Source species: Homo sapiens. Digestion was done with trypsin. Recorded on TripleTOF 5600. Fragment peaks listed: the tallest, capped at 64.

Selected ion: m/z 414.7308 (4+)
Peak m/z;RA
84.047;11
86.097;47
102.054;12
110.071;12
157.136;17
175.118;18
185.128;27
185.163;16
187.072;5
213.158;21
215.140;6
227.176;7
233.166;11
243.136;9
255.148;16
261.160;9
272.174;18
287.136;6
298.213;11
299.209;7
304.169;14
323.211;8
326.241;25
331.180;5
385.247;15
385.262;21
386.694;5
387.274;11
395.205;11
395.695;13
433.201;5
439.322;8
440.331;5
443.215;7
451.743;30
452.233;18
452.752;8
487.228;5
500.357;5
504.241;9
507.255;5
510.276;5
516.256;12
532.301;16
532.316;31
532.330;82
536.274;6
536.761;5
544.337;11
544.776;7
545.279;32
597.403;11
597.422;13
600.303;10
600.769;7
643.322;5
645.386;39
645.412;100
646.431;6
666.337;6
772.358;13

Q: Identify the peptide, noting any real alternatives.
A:
- LVILEGELERAEER 99%

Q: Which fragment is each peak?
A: 86.097 is imm. L/I, 102.054 is imm. E, 175.118 is y1, 185.163 is a2, 213.158 is b2, 287.136 is y2-NH3, 326.241 is b3, 433.201 is y3, 439.322 is b4, 443.215 is y7-NH3^2+, 451.743 is y7^2+, 504.241 is y4, 507.255 is y8-H2O^2+, 516.256 is y8^2+, 544.776 is y9^2+, 600.769 is y10-NH3^2+, 643.322 is y5-NH3, 772.358 is y6-NH3

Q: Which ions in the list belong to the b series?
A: b2, b3 and b4.